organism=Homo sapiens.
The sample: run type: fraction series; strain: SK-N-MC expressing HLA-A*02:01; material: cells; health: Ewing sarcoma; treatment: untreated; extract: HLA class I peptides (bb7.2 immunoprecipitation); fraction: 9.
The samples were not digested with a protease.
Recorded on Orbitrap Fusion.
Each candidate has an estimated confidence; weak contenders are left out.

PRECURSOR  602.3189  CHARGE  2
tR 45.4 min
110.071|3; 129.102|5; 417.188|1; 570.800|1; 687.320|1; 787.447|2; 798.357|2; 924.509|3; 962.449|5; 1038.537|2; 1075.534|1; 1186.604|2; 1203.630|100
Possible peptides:
1. KIFQGNVHNF (very high)
Molecular formula: C56H82N16O14
Calculated mass: 1202.6196 Da
Precursor error: +3.0 ppm
Share of listed intensity explained: 92%
Backbone bonds with an ion: 5 of 9
Protein match: U5 small nuclear ribonucleoprotein 40 kDa protein (SNRNP40, Q96DI7)
Taxon: Homo sapiens
Measured neutral mass: 1202.623 Da
Order taken from the database: F3-Q4, G5-V7, N9-F10
Annotation:
y3 417.188
y6 687.320
y8 962.449
y9 1075.534
b7 787.447
b8 924.509
y7-NH3 798.357
prec 1203.630
imm H 110.071